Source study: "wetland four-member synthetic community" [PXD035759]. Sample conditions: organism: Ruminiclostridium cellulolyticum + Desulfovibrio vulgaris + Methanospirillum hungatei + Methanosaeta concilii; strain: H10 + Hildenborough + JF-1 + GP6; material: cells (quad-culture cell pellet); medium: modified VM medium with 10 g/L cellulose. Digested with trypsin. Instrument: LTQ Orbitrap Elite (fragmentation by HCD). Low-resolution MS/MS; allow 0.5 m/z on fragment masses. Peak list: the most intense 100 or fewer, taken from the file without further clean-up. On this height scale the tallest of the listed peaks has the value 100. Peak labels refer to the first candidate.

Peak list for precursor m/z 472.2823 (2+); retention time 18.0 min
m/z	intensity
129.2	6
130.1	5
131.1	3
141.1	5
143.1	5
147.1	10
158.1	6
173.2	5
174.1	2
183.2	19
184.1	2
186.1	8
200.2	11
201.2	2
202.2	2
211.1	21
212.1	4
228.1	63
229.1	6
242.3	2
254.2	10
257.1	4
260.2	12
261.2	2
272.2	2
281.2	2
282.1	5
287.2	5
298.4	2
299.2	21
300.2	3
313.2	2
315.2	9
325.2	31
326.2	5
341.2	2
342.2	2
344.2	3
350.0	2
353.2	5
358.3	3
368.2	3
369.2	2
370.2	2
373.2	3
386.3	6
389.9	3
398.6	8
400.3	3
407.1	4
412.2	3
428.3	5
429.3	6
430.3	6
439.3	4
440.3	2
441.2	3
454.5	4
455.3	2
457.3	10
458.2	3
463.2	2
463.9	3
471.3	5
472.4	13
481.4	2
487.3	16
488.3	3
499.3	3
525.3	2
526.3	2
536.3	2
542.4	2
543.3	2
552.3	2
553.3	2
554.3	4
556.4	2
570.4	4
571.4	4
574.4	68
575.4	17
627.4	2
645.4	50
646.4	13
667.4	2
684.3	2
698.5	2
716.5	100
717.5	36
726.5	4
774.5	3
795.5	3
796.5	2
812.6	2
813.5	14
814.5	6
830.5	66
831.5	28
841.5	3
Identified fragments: 147.1 = y1 +K, 260.2 = y2 +I, 373.2 = y3 +L, 430.3 = y4 +G, 487.3 = y5 +G, 574.4 = y6 +S, 645.4 = y7 +A, 716.5 = y8 +A, 830.5 = y9 +N, 228.1 = b2 +IN, 299.2 = b3 +A, 370.2 = b4 +A, 457.3 = b5 +S, 571.4 = b7 +GG, 684.3 = b8 +L, 129.2 = y1-H2O, 556.4 = y6-H2O, 698.5 = y8-H2O, 813.5 = y9-NH3, 211.1 = b2-NH3, 281.2 = b3-H2O, 282.1 = b3-NH3, 353.2 = b4-NH3, 439.3 = b5-H2O, 554.3 = b7-NH3, 200.2 = a2, 429.3 = a5, 458.2 = b5 isotope, 488.3 = y5 isotope, 575.4 = y6 isotope, 646.4 = y7 isotope, 717.5 = y8 isotope, 814.5 = y9-NH3 isotope, 831.5 = y9 isotope
First choice: INAASGGLIK
How sure: 0.99
Elemental formula: C41H74N12O13 | Theoretical neutral mass: 942.5498 Da | Share of listed intensity explained: 69% | Backbone bonds with an ion: 9 of 9 | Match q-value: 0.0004 | Taxon: Ruminiclostridium cellulolyticum | Precursor neutral mass: 942.550 Da | Order not fixed by the main ion series: none